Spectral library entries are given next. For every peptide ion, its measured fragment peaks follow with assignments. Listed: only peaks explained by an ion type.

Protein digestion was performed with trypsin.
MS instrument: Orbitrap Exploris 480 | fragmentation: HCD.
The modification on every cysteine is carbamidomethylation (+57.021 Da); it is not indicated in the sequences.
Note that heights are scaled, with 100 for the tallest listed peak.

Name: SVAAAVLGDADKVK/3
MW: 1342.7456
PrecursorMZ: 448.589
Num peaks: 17
129.102 50 y1-H2O
130.086 8 y1-NH3
147.112 16 y1
159.112 100 a2
169.096 7 b2-H2O
187.107 20 b2
214.118 33 internal-AAA
240.133 8 b3-H2O
242.149 7 internal-VAA
258.144 6 b3
313.185 10 internal-VAAA
374.276 5 y3
423.239 5 y8²⁺
560.339 6 y5
732.384 30 y7
845.467 24 y8
1015.571 4 y10
Confidence in the match: high, 99%

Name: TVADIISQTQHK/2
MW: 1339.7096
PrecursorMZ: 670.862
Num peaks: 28
110.071 7 H immonium
129.102 15 y1-H2O
130.086 6 y1-NH3
147.112 12 y1
171.112 4 internal-VA
173.128 100 a2
187.071 4 internal-AD
201.122 62 b2
229.118 4 internal-DI
254.148 4 b3-H2O
266.159 5 y2-H2O
272.159 10 b3
284.170 12 y2
286.138 4 internal-VAD
387.185 22 b4
412.227 4 y3
472.275 4 a5
482.260 5 b5-H2O
500.270 7 b5
513.275 8 y4
570.801 5 y10²⁺
641.335 5 y5
728.364 37 y6
823.433 3 y7-H2O
841.448 31 y7
1069.558 14 y9
1122.585 4 y10-H2O
1140.594 32 y10
Confidence in the match: high, 99%